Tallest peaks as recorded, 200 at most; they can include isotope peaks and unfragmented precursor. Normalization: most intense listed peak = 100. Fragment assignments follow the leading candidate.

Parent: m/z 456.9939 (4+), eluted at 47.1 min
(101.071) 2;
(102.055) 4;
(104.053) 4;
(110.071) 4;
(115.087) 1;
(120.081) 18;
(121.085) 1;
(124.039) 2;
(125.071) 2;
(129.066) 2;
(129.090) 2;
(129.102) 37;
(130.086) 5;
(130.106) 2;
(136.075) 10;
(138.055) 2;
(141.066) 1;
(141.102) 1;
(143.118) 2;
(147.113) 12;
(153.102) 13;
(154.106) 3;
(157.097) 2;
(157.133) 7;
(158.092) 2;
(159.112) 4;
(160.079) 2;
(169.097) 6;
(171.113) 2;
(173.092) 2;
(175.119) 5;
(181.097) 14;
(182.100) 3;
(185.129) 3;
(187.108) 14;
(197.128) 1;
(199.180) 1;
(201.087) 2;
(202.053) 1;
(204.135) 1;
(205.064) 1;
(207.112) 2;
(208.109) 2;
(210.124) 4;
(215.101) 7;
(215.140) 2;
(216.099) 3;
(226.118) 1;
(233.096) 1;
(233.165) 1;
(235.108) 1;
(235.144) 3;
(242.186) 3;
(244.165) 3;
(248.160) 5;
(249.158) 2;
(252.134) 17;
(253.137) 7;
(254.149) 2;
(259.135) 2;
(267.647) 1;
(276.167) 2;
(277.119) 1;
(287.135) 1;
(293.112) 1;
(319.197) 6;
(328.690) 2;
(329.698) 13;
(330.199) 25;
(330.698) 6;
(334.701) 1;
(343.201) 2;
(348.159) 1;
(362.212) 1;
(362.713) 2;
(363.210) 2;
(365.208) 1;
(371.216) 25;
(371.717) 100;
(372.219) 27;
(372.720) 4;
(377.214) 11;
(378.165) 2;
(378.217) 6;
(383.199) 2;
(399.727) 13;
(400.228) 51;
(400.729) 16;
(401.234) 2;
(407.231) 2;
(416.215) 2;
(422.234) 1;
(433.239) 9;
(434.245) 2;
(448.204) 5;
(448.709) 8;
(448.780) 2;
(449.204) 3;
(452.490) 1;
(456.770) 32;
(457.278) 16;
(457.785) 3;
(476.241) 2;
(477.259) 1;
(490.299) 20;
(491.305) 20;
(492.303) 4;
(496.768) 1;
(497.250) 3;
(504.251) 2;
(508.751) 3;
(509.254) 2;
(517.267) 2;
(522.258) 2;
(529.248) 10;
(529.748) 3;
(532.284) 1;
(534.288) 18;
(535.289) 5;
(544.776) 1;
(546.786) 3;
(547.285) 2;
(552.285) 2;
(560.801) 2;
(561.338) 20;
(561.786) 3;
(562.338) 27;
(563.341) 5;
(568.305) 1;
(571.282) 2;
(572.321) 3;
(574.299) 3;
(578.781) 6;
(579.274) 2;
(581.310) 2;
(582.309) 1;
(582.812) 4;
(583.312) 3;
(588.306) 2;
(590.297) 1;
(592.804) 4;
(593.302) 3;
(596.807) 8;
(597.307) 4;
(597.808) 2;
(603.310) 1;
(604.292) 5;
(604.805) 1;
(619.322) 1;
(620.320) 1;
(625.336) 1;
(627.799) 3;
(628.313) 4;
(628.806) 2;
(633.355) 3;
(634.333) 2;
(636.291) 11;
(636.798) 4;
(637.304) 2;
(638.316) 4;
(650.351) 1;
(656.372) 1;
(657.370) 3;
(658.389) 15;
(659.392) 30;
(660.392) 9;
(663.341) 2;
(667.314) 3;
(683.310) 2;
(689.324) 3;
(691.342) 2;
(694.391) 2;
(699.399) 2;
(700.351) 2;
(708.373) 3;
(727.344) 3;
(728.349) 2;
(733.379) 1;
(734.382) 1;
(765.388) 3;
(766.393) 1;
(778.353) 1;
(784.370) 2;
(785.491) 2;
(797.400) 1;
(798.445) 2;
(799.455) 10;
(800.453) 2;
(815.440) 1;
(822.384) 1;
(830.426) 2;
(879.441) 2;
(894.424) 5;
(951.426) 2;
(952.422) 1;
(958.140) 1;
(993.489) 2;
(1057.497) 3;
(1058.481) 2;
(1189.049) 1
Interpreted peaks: y1 +K at 147.11, y2 +T at 248.16, y3 +A at 319.20, y4 +N at 433.24, y5 +T at 534.29, y5^2 at 267.65, y6 +V at 633.36, b2 +LK at 242.19, b5 +EMT at 603.31, b8^2 +NKF at 496.77, b10^2 +EA at 596.81, y1-18 at 129.10, y1-17 at 130.09, y4-17 at 416.22, y5-17^2 at 259.14, b9-18^2 at 552.29, p-18^4 at 452.49, immonium E at 102.06, immonium M at 104.05, immonium F at 120.08, immonium F isotope at 121.09, y1-18 isotope at 130.11, y4 isotope at 434.25, y5 isotope at 535.29, b10^2 isotope at 597.31, b10^2 2nd isotope at 597.81
Sequence: LKEMTNKFEAVTNATK
Posterior probability: 90%
Formula: C79H133N21O26S; Calculated mass: 1823.9451 Da; Explained intensity: 15%; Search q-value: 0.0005; Order taken from the database: L1-K2, E3-T5, N6-F8, E9-A10
Probably co-isolated: VDVYEDKDM(+15.99)LK/3 at m/z 457.55, with b2 at 215.10, y3 at 407.23, y4 at 522.26, y5 at 650.35, y7 at 894.42

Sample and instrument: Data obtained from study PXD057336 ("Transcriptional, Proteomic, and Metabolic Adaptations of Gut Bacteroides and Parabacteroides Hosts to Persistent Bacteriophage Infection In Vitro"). Enzyme used for proteolysis: trypsin. Instrument: Orbitrap Exploris 480; fragmentation: HCD.